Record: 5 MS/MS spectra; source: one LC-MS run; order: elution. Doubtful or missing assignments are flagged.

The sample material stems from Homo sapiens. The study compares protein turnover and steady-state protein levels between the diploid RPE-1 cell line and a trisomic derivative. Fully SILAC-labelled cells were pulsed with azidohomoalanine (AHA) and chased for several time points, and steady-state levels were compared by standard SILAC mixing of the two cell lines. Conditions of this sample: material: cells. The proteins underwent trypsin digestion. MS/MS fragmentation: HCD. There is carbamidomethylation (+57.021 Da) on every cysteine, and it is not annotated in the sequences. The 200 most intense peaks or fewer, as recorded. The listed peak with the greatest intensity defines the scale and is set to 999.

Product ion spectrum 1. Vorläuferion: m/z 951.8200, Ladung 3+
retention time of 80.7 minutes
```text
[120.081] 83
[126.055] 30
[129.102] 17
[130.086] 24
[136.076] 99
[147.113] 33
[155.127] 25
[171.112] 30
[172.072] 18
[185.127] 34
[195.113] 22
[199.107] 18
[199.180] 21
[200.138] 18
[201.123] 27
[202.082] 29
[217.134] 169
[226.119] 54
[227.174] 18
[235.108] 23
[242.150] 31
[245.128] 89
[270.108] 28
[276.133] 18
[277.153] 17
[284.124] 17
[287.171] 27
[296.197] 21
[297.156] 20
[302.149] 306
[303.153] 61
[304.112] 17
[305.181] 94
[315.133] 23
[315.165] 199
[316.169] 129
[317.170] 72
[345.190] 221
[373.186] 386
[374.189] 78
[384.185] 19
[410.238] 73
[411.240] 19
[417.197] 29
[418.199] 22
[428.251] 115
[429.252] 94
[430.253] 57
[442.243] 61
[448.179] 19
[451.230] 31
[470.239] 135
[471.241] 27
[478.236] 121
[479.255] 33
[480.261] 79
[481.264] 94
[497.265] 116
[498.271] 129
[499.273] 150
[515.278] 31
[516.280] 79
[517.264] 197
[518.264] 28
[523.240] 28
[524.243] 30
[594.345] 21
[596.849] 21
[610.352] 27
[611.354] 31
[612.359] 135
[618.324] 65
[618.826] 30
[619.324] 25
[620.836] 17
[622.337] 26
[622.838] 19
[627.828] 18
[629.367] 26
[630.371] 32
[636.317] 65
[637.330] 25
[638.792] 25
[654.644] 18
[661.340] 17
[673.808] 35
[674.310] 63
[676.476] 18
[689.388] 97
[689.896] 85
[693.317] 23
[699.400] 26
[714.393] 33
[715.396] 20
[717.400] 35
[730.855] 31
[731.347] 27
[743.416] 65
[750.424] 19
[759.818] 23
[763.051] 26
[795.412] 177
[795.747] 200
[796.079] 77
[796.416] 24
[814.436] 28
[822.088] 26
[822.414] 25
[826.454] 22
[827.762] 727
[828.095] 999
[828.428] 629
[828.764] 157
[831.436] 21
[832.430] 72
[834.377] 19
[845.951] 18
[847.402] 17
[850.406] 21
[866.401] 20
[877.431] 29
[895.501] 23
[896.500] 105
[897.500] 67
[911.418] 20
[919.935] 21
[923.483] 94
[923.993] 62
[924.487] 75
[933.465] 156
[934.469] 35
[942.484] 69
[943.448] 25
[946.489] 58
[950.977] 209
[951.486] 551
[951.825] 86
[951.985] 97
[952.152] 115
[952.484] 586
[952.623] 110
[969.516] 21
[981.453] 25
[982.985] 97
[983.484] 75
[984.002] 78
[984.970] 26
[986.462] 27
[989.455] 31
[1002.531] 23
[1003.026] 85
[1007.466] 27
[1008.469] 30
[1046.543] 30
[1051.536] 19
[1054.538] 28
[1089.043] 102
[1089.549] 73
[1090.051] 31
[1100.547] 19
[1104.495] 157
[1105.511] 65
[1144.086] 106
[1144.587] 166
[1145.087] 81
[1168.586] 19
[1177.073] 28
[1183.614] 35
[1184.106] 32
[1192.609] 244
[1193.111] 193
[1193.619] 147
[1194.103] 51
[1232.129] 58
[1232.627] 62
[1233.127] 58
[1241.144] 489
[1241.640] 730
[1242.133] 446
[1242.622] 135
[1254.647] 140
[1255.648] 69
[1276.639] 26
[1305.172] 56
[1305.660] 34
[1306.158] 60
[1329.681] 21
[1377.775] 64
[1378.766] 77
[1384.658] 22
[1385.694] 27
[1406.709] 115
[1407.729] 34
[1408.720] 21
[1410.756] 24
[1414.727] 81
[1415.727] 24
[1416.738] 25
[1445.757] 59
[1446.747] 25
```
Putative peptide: PFGAPPPADSAPQQN[Deamidated]GQPLRPLVPDASK
Confidence: 75%
Close rivals: PFGAPPPADSAPQ[Deamidated]QNGQPLRPLVPDASK 5%; PFGAPPPADSAPQQ[Deamidated]NGQPLRPLVPDASK 5%
Localization is not certain.
Interpreted peaks (top candidate):
- immonium F, 120.081
- y1-H2O, 129.102
- y1-NH3, 130.086
- y1, 147.113
- a2, 217.134
- internal-GAP, 226.119
- b2, 245.128
- internal-FGA, 276.133
- internal-PAD, 284.124
- y3-H2O, 287.171
- internal-APQ, 297.156
- b3, 302.149
- b3 13C, 303.153
- y3, 305.181
- a4, 345.190
- b4, 373.186
- b4 13C, 374.189
- internal-SAPQ, 384.185
- a5, 442.243
- b5, 470.239
- b5 13C, 471.241
- y5, 517.264
- y5 13C, 518.264
- y11^2+, 596.849
- y13^2+, 689.388
- y13^2+ 13C, 689.896
- a9, 822.414
- y8, 826.454
- b9, 850.406
- y17^2+, 923.483
- parent^3+, 951.825
- parent^3+ 13C, 952.152
- y19^2+, 1002.531
- b11, 1008.469
- y20-NH3^2+, 1051.536
- y22^2+, 1144.086
- y22^2+ 13C, 1144.587
- y22^2+ 13C2, 1145.087
- y23-H2O^2+, 1183.614
- y23-H2O^2+ 13C, 1184.106
- y23^2+, 1192.609
- y23^2+ 13C, 1193.111
- y23^2+ 13C2, 1193.619
- y24-H2O^2+, 1232.129
- y24-H2O^2+ 13C, 1232.627
- y24-H2O^2+ 13C2, 1233.127
- y24^2+, 1241.144
- y24^2+ 13C, 1241.640
- y24^2+ 13C2, 1242.133
- y25^2+, 1276.639
- y26^2+, 1305.172
- y13, 1377.775

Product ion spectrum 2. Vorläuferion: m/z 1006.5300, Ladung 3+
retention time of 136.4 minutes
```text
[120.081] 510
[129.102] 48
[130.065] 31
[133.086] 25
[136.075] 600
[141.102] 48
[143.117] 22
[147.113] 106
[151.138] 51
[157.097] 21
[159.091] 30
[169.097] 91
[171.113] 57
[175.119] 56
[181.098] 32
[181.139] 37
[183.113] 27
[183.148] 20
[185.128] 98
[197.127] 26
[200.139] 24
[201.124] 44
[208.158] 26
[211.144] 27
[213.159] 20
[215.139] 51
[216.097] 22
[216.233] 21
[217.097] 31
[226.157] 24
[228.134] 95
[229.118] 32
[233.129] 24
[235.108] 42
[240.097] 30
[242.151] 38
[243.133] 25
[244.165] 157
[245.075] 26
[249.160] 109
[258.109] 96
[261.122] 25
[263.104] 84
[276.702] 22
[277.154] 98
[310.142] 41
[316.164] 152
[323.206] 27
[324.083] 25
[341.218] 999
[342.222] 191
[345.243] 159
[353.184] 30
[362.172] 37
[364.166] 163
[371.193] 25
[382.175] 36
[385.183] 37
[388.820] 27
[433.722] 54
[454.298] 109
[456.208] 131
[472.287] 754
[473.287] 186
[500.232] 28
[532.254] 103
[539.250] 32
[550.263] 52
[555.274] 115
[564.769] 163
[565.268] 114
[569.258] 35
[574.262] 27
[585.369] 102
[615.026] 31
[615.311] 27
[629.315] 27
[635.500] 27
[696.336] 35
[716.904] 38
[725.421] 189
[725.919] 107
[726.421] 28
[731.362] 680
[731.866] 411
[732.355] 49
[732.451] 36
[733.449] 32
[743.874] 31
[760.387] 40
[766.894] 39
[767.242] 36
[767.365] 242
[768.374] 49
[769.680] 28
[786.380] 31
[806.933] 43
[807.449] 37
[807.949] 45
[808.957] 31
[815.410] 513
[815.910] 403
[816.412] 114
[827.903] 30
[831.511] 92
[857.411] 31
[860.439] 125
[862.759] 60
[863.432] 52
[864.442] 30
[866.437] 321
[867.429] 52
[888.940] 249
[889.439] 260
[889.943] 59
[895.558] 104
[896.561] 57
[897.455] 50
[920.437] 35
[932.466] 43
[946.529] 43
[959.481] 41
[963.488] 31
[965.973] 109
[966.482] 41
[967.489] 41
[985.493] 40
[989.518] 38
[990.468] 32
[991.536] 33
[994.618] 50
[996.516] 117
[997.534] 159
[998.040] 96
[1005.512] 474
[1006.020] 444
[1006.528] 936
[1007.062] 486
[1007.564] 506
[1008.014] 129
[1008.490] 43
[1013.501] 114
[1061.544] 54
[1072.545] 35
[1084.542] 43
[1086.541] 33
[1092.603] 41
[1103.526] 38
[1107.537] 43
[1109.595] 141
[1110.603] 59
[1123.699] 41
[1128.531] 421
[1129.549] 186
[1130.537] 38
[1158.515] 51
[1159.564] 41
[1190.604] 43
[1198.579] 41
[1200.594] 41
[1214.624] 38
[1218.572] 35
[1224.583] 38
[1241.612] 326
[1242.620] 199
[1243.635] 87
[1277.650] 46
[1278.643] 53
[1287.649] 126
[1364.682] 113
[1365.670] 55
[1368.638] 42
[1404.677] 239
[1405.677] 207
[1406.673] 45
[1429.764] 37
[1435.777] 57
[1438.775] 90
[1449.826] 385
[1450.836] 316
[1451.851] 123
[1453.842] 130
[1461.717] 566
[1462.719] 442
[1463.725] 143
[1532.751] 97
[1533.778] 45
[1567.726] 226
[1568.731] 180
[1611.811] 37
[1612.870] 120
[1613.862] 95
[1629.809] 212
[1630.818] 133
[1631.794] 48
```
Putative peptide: TIHSEQAVFDIYYPTEQVTIQVLPPK with an M+1 precursor
Confidence: 90%
Interpreted peaks:
- immonium F, 120.081
- y1-H2O, 129.102
- immonium Y, 136.075
- y1, 147.113
- y3^2+, 171.113
- internal-VT-H2O, 183.113
- internal-LP-CO, 183.148
- b2-H2O, 197.127
- internal-QV-CO, 200.139
- internal-VT, 201.124
- internal-LP, 211.144
- internal-VL, 213.159
- b2, 215.139
- internal-QV, 228.134
- internal-DI, 229.118
- internal-YP-CO, 233.129
- internal-FD-CO, 235.108
- internal-EQ-H2O, 240.097
- internal-IQ, 242.151
- y2, 244.165
- internal-IY-CO, 249.160
- internal-EQ, 258.109
- internal-YP, 261.122
- internal-FD, 263.104
- internal-IY, 277.154
- y3-H2O, 323.206
- y3, 341.218
- y3 13C, 342.222
- internal-VFD, 362.172
- b8^2+, 433.722
- y4, 454.298
- internal-PTEQ, 456.208
- internal-FDIY, 539.250
- b5-H2O, 550.263
- internal-PTEQV, 555.274
- b10^2+, 564.769
- b10^2+ 13C, 565.268
- b6, 696.336
- y13-NH3^2+, 716.904
- y13^2+, 725.421
- y13^2+ 13C, 725.919
- y13^2+ 13C2, 726.421
- b7, 767.365
- b7 13C, 768.374
- b8, 866.437
- y8, 895.558
- y8 13C, 896.561
- y9, 994.618
- b9, 1013.501
- b19-NH3^2+, 1103.526
- b10, 1128.531
- b20-H2O^2+, 1159.564
- b11-NH3, 1224.583
- b11, 1241.612
- b11 13C, 1242.620
- b12, 1404.677
- b12 13C, 1405.677
- b12 13C2, 1406.673
- y13, 1449.826
- y13 13C, 1450.836
- y13 13C2, 1451.851
- b13, 1567.726
- b13 13C, 1568.731

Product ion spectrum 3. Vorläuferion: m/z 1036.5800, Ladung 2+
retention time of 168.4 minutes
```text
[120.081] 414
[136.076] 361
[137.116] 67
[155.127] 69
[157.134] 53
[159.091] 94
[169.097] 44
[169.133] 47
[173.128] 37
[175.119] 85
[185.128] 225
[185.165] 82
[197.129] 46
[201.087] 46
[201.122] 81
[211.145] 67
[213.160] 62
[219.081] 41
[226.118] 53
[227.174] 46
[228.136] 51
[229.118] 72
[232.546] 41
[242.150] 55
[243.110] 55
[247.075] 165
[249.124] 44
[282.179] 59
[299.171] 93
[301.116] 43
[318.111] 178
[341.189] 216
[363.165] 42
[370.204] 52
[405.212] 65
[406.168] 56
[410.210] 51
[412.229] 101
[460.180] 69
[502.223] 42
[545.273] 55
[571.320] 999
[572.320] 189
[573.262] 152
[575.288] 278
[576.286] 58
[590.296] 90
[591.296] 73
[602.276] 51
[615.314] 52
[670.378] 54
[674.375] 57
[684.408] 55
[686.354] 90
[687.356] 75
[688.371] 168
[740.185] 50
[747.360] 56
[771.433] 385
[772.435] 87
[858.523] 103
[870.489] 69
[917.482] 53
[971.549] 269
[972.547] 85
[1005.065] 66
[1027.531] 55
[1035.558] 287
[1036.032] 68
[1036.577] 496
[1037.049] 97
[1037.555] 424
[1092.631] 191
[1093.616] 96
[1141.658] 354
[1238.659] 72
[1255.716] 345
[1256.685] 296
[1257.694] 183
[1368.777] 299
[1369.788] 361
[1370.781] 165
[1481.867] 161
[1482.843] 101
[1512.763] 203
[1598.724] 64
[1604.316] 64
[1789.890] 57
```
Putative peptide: ALNAGYILNGLTVSIPGLER with an M+1 precursor
Confidence: 85%
Interpreted peaks:
- immonium Y, 136.076
- a2, 157.134
- internal-TV-CO, 173.128
- y1, 175.119
- b2, 185.128
- internal-TV, 201.122
- internal-IP, 211.145
- internal-IL, 227.174
- internal-LN, 228.136
- internal-NAG, 243.110
- b3, 299.171
- b4, 370.204
- internal-AGYI, 405.212
- b5-NH3, 410.210
- y5, 571.320
- y5 13C, 572.320
- b6-NH3, 573.262
- b6, 590.296
- b6 13C, 591.296
- y6, 684.408
- b7-NH3, 686.354
- b7-NH3 13C, 687.356
- y7, 771.433
- y7 13C, 772.435
- y8, 870.489
- y9, 971.549
- y9 13C, 972.547
- y11, 1141.658
- y12-NH3, 1238.659
- y12, 1255.716
- y13, 1368.777
- y13 13C, 1369.788
- y13 13C2, 1370.781
- y14, 1481.867
- b15-H2O, 1482.843

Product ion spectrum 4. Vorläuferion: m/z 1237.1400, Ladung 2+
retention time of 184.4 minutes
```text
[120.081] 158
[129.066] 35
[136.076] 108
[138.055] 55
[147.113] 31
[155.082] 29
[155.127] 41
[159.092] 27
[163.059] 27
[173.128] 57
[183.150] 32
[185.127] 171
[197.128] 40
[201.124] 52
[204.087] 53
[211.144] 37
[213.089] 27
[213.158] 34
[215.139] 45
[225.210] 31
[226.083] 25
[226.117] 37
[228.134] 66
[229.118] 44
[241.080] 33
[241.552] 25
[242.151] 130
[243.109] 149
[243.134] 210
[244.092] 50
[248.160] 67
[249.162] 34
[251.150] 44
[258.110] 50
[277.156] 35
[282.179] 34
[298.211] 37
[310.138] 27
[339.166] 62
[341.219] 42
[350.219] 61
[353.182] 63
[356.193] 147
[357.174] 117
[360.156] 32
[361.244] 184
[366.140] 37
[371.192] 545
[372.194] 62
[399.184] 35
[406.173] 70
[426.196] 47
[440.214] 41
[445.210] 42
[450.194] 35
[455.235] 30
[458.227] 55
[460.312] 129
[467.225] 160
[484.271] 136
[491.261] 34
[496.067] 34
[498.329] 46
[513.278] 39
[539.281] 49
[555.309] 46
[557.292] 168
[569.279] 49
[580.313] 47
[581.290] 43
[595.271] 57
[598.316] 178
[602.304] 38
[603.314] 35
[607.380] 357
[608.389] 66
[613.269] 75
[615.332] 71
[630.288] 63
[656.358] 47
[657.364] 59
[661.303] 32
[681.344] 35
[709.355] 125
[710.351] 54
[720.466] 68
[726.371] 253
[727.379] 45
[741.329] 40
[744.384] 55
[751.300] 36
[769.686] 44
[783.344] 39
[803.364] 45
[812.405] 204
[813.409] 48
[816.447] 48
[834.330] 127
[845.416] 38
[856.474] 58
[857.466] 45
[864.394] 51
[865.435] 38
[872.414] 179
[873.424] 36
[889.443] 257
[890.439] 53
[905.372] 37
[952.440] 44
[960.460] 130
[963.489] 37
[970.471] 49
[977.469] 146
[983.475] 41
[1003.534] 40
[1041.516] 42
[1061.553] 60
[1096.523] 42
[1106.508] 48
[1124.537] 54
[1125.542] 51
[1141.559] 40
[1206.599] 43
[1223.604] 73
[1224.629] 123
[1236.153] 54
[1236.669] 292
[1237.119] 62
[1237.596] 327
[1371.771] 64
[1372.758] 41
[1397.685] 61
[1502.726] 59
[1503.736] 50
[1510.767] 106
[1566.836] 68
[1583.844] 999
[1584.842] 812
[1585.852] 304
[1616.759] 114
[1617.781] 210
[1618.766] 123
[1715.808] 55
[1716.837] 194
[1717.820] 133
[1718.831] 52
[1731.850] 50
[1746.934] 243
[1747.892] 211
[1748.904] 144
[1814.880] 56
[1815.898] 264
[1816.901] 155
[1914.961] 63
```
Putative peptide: LEQLNQYPDFNNYLIFVLTK with an M+1 precursor
Confidence: 90%
Interpreted peaks:
- immonium F, 120.081
- immonium Y, 136.076
- y1, 147.113
- internal-VL, 213.158
- a2, 215.139
- internal-LN, 228.134
- internal-QL, 242.151
- internal-NQ, 243.109
- b2, 243.134
- y2, 248.160
- internal-EQ, 258.110
- internal-YL, 277.156
- b3-H2O, 353.182
- internal-QLN, 356.193
- internal-PDF, 360.156
- y3, 361.244
- b3, 371.192
- b3 13C, 372.194
- internal-NQY, 406.173
- y4, 460.312
- b4, 484.271
- b5-H2O, 580.313
- b5-NH3, 581.290
- b5, 598.316
- y5, 607.380
- y5 13C, 608.389
- b6-NH3, 709.355
- b6-NH3 13C, 710.351
- y6, 720.466
- b6, 726.371
- b6 13C, 727.379
- internal-PDFNNY, 751.300
- y14-NH3^2+, 865.435
- b7-NH3, 872.414
- b7-NH3 13C, 873.424
- b7, 889.443
- b7 13C, 890.439
- y11, 1371.771
- y13, 1583.844
- y13 13C, 1584.842
- y13 13C2, 1585.852

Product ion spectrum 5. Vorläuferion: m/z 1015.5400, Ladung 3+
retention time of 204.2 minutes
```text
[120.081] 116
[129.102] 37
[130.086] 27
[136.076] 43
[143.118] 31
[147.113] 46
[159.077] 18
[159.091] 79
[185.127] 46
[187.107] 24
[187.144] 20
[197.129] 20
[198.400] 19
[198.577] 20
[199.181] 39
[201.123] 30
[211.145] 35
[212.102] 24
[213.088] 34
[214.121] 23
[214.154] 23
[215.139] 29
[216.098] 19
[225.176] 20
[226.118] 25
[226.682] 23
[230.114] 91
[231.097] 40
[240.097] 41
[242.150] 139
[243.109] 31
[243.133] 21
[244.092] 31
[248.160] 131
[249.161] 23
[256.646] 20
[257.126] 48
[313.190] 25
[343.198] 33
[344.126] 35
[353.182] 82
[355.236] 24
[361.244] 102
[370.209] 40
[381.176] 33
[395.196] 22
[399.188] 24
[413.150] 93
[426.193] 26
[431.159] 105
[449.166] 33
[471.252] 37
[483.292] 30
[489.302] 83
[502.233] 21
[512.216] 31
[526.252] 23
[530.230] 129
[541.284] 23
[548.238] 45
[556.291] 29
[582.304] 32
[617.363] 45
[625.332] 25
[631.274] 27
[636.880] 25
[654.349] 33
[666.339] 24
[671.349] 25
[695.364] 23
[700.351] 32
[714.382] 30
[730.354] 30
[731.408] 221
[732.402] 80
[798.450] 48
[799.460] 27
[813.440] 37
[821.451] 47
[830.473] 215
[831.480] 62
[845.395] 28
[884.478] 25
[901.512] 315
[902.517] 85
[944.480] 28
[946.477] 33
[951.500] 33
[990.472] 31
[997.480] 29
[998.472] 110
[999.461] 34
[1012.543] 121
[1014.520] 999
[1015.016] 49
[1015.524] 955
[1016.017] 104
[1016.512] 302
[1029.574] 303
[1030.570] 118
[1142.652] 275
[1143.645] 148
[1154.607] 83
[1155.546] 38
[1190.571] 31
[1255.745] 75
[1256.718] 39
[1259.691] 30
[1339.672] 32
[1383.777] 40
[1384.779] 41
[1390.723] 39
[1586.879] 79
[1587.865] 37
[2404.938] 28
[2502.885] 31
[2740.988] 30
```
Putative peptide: ETMSVSLNQTVTQLQQLLQAVNQQLTK with an M+1 precursor
Confidence: 80%
Close rivals: ETMSVSLNQTVTQLQQ[Deamidated]LLQAVNQQLTK 5%
Interpreted peaks (top candidate):
- y1-H2O, 129.102
- y1-NH3, 130.086
- y1, 147.113
- internal-SV, 187.107
- internal-LT-CO, 187.144
- internal-LT-H2O, 197.129
- internal-SL, 201.123
- internal-QT-H2O, 212.102
- b2-H2O, 213.088
- internal-VN, 214.121
- internal-QL-CO, 214.154
- internal-LT, 215.139
- internal-QT, 230.114
- b2, 231.097
- internal-QL, 242.150
- internal-NQ, 243.109
- y2, 248.160
- y2 13C, 249.161
- internal-QQ, 257.126
- internal-TQL, 343.198
- b3-H2O, 344.126
- internal-QLL, 355.236
- y3, 361.244
- internal-QLQ, 370.209
- b4-H2O, 431.159
- b4, 449.166
- internal-LQQL, 483.292
- y4, 489.302
- b5-H2O, 530.230
- b5, 548.238
- y5, 617.363
- y6-NH3, 714.382
- y6, 731.408
- y7-NH3, 813.440
- y7, 830.473
- y7 13C, 831.480
- y8-NH3, 884.478
- y8, 901.512
- y8 13C, 902.517
- y9-NH3, 1012.543
- y9, 1029.574
- y9 13C, 1030.570
- y10, 1142.652
- b11, 1190.571
- y11, 1255.745